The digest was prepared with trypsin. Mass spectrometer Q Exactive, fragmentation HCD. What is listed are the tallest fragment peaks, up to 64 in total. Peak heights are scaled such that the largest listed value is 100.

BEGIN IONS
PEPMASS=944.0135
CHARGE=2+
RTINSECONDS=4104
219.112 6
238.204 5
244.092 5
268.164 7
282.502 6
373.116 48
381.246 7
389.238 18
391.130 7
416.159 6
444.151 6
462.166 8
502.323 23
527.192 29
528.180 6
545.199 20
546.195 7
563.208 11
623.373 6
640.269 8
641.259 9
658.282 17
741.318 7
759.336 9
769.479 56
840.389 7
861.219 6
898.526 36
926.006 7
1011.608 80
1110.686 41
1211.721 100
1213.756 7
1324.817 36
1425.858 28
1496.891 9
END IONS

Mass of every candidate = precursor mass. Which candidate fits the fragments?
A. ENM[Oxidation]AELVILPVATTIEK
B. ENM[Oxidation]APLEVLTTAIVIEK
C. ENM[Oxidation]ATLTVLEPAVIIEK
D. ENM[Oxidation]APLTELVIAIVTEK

It's C: ENM[Oxidation]ATLTVLEPAVIIEK.

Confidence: 99%
Labelled peaks: 244.092 is b(2), 268.164 is int(PAV), 373.116 is b(3)-H2O, 381.246 is int(PAVI), 389.238 is y(3), 391.130 is b(3), 444.151 is b(4)-H2O, 462.166 is b(4), 502.323 is y(4), 545.199 is b(5)-H2O, 563.208 is b(5), 623.373 is int(PAVIIE), 658.282 is b(6)-H2O, 759.336 is b(7)-H2O, 769.479 is y(7), 898.526 is y(8), 1011.608 is y(9), 1110.686 is y(10), 1211.721 is y(11), 1324.817 is y(12), 1425.858 is y(13), 1496.891 is y(14)